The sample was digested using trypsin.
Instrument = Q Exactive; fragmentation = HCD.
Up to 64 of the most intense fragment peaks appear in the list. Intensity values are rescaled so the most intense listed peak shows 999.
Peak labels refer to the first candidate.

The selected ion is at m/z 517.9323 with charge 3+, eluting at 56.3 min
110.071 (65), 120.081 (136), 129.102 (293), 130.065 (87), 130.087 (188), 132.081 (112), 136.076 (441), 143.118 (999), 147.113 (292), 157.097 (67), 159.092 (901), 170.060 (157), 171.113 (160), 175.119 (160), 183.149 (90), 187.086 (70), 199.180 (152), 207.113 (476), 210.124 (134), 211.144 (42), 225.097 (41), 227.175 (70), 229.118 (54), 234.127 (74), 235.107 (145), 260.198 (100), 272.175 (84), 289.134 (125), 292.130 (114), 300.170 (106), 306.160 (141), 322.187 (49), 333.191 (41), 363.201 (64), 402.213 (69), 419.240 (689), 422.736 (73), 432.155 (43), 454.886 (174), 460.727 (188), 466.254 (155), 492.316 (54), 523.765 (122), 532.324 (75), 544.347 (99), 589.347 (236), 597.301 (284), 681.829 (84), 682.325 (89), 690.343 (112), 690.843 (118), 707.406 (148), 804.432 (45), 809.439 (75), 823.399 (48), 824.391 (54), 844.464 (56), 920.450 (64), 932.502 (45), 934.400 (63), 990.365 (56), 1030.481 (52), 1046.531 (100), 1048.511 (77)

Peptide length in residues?
It contains 14 residues.

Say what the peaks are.
175.12 y1+ +R
322.19 y2+ +F
419.24 y3+ +P
210.12 y3++
532.32 y4+ +I
589.35 y5+ +G
804.43 y7+ +NT
1048.51 y9+ +DE
235.11 b2+ +AY
292.13 b3+ +G
402.21 y3-NH3+
207.11 a2+
120.08 immonium F
136.08 immonium Y

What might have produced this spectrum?
AYGVLDENTGIPFR (firm, 99%)
Probable co-eluting peptide: GLWFDSHYGNLLK [z=3] - y1+ 147.11, b2+ 171.11, y2+ 260.20, y5+ 544.35, y6+ 707.41, y7+ 844.46, y9+ 1046.53